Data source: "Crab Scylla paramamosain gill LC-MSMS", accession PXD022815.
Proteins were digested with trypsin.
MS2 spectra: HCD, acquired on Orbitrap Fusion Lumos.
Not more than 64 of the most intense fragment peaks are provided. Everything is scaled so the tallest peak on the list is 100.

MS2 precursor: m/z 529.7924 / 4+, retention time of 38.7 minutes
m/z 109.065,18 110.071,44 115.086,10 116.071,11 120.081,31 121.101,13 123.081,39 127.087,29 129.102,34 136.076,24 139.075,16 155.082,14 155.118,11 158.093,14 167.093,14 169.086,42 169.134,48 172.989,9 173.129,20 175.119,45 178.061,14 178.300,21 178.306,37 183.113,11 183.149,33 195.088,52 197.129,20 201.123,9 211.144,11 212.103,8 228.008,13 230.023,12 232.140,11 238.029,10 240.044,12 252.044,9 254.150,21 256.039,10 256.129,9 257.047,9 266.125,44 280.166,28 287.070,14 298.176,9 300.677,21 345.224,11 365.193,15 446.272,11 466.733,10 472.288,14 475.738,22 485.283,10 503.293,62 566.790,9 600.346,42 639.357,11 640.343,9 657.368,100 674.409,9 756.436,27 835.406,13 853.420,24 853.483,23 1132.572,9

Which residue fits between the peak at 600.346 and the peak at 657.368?
The gap is 57.022, which matches glycine (G), residue mass 57.021.

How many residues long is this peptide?
The peptide has 22 residues.

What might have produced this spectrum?
GHAVKDTGSPISIPVGPGTLGR - 99%

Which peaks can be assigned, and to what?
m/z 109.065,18[unassigned] 110.071,44[H immonium] 115.086,10[unassigned] 116.071,11[unassigned] 120.081,31[unassigned] 121.101,13[unassigned] 123.081,39[unassigned] 127.087,29[internal GP-CO] 129.102,34[unassigned] 136.076,24[unassigned] 139.075,16[unassigned] 155.082,14[internal GP] 155.118,11[unassigned] 158.093,14[y1-NH3] 167.093,14[a2] 169.086,42[unassigned] 169.134,48[internal PV-CO] 172.989,9[unassigned] 173.129,20[internal IS-CO] 175.119,45[y1] 178.061,14[unassigned] 178.300,21[unassigned] 178.306,37[unassigned] 183.113,11[internal IS-H2O] 183.149,33[internal PI-CO] 195.088,52[b2] 197.129,20[internal PV] 201.123,9[internal IS] 211.144,11[internal PI] 212.103,8[internal GPG] 228.008,13[unassigned] 230.023,12[unassigned] 232.140,11[y2] 238.029,10[unassigned] 240.044,12[unassigned] 252.044,9[unassigned] 254.150,21[internal PVG] 256.039,10[unassigned] 256.129,9[internal PGT] 257.047,9[unassigned] 266.125,44[b3] 280.166,28[internal SPI-H2O] 287.070,14[unassigned] 298.176,9[internal SPI] 300.677,21[y6++] 345.224,11[y3] 365.193,15[b4] 446.272,11[y4] 466.733,10[b10-H2O++] 472.288,14[unassigned] 475.738,22[b10++] 485.283,10[y5-H2O] 503.293,62[y5] 566.790,9[b12-H2O++] 600.346,42[y6] 639.357,11[y7-H2O] 640.343,9[y7-NH3] 657.368,100[y7] 674.409,9[unassigned] 756.436,27[y8] 835.406,13[b9-H2O] 853.420,24[b9] 853.483,23[y9] 1132.572,9[b12-H2O]

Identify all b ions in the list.
b2, b3, b4, b9 and b10.

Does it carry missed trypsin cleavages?
Cleavage did not occur after K5; the total is 1.

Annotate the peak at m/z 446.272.
The signal at m/z 446.272 is annotated y4: the last 4 residues (TLGR), charge 1+.